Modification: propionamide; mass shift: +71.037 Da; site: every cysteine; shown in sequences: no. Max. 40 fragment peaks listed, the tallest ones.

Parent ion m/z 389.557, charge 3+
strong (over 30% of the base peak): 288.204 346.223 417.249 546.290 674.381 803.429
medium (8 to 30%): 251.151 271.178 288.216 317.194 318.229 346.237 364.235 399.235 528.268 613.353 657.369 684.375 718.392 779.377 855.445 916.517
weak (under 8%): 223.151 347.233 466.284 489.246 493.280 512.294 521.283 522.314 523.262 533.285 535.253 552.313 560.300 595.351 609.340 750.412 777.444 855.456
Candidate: HLLEKEEIR (0.99)
Modifications: none
Monoisotopic mass: 1165.6455 Da
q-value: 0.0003
Measured neutral mass: 1165.649 Da
What each peak is:
mz,ion
223.151,a2
251.151,b2
271.178,y2-NH3
288.204,y2
346.223,b3-H2O
364.235,b3
399.235,y3-H2O
417.249,y3
493.280,b4
546.290,y4
657.369,y5-NH3
674.381,y5
750.412,b6
803.429,y6
916.517,y7

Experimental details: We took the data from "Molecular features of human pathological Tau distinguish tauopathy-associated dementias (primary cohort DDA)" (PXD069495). The specimen is from Homo sapiens. Experimental condition: material: cerebral cortex; clinical group: chronic traumatic encephalopathy; extract: sarkosyl-insoluble fraction. Enzyme used for proteolysis: trypsin. Instrument of acquisition: timsTOF Pro.